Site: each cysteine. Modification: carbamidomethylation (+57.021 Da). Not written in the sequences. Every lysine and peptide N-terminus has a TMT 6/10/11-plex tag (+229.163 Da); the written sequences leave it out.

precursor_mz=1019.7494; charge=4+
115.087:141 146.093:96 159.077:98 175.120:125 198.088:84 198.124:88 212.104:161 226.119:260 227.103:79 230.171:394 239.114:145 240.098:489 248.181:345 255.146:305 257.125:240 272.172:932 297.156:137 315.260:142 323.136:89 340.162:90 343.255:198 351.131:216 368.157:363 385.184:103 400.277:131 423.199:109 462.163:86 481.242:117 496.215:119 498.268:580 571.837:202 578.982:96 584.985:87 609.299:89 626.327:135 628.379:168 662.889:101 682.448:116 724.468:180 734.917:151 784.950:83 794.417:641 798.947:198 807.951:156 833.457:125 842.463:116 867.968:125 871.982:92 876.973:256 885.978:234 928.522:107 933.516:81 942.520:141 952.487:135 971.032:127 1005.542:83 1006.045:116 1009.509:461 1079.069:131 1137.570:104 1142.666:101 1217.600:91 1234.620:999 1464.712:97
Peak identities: {"y1 +R": 175.120, "y2 +P": 272.172, "y4 +PE": 498.268, "y5 +Q": 626.327, "y7 +PA": 794.417, "y9 +GT": 952.487, "y10 +G": 1009.509, "y11 +Q": 1137.570, "y12 +P": 1234.620, "y14 +TE": 1464.712, "b1 +L": 343.255, "b2 +G": 400.277, "b5 +PAR": 724.468, "b9": 1142.666, "b9++": 571.837, "b10++ +L": 628.379, "y2-NH3": 255.146, "y4-NH3": 481.242, "y5-NH3": 609.299, "y12-NH3": 1217.600, "b11-H3PO4++": 662.889, "b13-H3PO4++": 734.917, "b14-H3PO4++": 798.947, "b15-H3PO4++": 842.463, "b16-H3PO4++": 885.978, "b17-H3PO4++": 942.520, "b18-H3PO4++": 971.032, "b20-H3PO4++": 1079.069, "a1": 315.260, "internal-GT": 159.077, "internal-PQ-CO": 198.124, "internal-PQ": 226.119, "internal-EP": 227.103, "internal-PAQ": 297.156, "internal-PQGG": 340.162, "whole tag": 230.171}
Match: LGPARPPSHLS(ph)GSQSSLGSEAGTGATEPQGGTPAQPEPR
How sure: moderate
Competing matches: LGPARPPSHLSGS(ph)QSSLGSEAGTGATEPQGGTPAQPEPR (very low)
Positional isomers that this scan does not fully resolve.
Protein match: Rab effector Noc2 (Rph3al, Q768S4) | Protein positions: 251-289

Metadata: This one is from Mus musculus. Conditions of this sample: strain: C57BL/6J; material: pancreatic islets.